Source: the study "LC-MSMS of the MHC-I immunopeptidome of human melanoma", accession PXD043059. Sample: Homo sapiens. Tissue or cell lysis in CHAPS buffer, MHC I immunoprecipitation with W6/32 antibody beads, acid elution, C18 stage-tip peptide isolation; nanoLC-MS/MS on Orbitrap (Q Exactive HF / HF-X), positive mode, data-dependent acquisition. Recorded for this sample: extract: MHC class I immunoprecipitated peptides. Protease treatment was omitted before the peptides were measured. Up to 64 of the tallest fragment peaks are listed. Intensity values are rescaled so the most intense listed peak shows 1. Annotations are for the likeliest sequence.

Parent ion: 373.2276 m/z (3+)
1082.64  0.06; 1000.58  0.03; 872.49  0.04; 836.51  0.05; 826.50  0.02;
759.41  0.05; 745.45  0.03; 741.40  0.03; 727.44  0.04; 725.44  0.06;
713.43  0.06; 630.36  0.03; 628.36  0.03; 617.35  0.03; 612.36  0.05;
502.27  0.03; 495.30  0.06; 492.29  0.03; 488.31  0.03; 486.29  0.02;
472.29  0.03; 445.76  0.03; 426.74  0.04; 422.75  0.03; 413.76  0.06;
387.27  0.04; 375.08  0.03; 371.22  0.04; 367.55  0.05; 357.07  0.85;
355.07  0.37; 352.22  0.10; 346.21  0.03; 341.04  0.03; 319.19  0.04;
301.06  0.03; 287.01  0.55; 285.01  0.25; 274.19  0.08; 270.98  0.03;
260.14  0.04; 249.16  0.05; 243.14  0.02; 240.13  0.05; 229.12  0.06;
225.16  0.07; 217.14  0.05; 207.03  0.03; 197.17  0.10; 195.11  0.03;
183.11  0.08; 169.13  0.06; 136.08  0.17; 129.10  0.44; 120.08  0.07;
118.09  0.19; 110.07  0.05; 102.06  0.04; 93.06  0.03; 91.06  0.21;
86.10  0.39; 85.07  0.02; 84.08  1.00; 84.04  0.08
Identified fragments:
ion	m/z
y1	118.09
y4	488.31
y5	617.35
y6	745.45
y8(2+)	495.30
b5	630.36
b8	1000.58
y2-H2O	229.12
y6-H2O	727.44
y8-H2O(2+)	486.29
b2-NH3	225.16
b5-H2O	612.36
b6-NH3(2+)	371.22
b8-NH3(2+)	492.29
prec-NH3(3+)	367.55
immonium K-NH3	84.08
immonium L/I	86.10
immonium E	102.06
Interpretation: KLMKEKLEV [99%]
Monoisotopic mass: 1116.6577 Da
Error: +3.0 ppm
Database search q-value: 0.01
Protein: A-kinase anchor protein 9 (AKAP9, Q99996)
Location: 2000-2008
Residues whose order the peaks leave open: L2-M3, K6-E8